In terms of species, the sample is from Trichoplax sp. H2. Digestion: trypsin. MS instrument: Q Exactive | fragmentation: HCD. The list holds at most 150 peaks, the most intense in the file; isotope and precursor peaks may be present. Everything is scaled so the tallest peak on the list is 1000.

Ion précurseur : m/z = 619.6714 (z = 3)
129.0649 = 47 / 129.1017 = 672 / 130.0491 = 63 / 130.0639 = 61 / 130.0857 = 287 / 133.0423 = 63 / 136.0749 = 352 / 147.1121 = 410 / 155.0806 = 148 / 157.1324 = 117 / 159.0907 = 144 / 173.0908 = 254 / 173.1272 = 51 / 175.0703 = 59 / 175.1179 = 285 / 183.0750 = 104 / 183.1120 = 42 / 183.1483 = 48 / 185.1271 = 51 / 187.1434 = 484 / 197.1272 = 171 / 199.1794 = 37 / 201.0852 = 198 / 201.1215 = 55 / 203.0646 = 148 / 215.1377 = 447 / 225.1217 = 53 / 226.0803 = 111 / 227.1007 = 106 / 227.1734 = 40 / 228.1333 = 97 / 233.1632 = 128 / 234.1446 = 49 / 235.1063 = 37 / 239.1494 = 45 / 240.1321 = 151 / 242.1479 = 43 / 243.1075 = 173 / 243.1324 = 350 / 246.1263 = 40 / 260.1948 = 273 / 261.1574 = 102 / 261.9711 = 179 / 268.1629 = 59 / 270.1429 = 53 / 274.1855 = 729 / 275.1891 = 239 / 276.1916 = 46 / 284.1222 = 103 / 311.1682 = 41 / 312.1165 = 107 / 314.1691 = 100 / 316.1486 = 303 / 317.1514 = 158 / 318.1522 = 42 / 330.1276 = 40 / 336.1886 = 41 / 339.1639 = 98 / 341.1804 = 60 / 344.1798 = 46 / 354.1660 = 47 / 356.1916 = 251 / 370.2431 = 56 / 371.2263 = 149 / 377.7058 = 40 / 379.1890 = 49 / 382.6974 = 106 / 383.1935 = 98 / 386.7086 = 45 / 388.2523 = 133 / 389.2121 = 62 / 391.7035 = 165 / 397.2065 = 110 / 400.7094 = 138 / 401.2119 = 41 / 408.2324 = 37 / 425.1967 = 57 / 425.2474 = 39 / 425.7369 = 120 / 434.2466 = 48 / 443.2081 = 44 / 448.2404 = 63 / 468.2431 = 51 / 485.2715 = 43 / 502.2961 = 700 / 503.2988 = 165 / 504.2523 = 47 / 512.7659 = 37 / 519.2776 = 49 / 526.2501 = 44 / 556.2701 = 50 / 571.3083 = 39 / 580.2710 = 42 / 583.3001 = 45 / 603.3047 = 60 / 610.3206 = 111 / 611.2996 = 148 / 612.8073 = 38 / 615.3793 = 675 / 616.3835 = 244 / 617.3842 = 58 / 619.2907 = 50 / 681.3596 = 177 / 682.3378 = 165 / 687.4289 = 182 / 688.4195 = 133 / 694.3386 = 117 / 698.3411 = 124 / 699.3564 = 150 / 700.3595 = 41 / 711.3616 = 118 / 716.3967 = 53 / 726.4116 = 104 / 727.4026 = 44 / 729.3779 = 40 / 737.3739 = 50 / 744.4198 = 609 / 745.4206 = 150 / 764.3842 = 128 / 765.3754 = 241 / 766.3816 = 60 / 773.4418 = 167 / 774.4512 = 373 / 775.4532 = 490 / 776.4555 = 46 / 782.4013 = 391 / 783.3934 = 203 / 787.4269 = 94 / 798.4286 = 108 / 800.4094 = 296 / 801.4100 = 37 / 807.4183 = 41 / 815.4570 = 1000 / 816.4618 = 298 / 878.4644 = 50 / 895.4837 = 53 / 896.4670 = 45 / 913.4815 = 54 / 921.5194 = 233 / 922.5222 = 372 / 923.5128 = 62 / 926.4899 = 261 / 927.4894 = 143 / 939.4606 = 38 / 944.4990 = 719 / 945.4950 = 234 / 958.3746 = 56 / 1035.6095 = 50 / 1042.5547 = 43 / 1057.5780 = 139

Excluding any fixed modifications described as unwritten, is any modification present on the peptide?
No modification to report.

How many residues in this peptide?
16 residues long.

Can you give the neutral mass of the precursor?
1855.992 Da [(m/z − 1.00728) × 3].

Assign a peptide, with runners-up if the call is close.
QKEELATLEAELNQLK, very high

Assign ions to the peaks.
129.1017 is y1-H2O, 130.0857 is y1-NH3, 147.1121 is y1, 155.0806 is internal-AT-H2O, 157.1324 is internal-LA-CO, 173.0908 is internal-AT, 183.0750 is internal-EA-H2O, 185.1271 is internal-LA, 187.1434 is internal-TL-CO, 197.1272 is internal-TL-H2O, 201.0852 is internal-EA, 215.1377 is internal-TL, 225.1217 is internal-EL-H2O, 228.1333 is internal-LN, 239.1494 is b2-H2O, 240.1321 is b2-NH3, 242.1479 is internal-QL, 243.1075 is internal-NQ, 243.1324 is internal-EL, 260.1948 is y2, 312.1165 is internal-EAE-H2O, 314.1691 is internal-ELA, 330.1276 is internal-EAE, 341.1804 is b6-H2O^2, 344.1798 is internal-TLE, 356.1916 is internal-LNQ, 370.2431 is y3-H2O, 371.2263 is y3-NH3, 388.2523 is y3, 391.7035 is b7-H2O^2, 400.7094 is b7^2, 401.2119 is b7^2+i, 408.2324 is y7^2, 443.2081 is internal-EELA, 448.2404 is b8-H2O^2, 485.2715 is y4-NH3, 502.2961 is y4, 503.2988 is y4+i, 512.7659 is b9-H2O^2, 571.3083 is y10-NH3^2, 610.3206 is b5-H2O, 611.2996 is b5-NH3, 612.8073 is b11-H2O^2, 615.3793 is y5, 616.3835 is y5+i, 617.3842 is y5+2i, 681.3596 is b6-H2O, 682.3378 is b6-NH3, 699.3564 is b6, 700.3595 is b6+i, 726.4116 is y6-H2O, 727.4026 is y6-NH3, 744.4198 is y6, 745.4206 is y6+i, 782.4013 is b7-H2O, 798.4286 is y7-NH3, 800.4094 is b7, 801.4100 is b7+i, 815.4570 is y7, 816.4618 is y7+i, 895.4837 is b8-H2O, 896.4670 is b8-NH3, 926.4899 is y8-H2O, 927.4894 is y8-H2O+i, 944.4990 is y8, 945.4950 is y8+i, 1057.5780 is y9

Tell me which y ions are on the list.
y1, y2, y3, y4, y5, y6, y7, y8 and y9.

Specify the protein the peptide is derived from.
histidine--tRNA ligase (TRIADDRAFT_58286, B3S1G9, Trichoplax adhaerens), residues 18 to 33.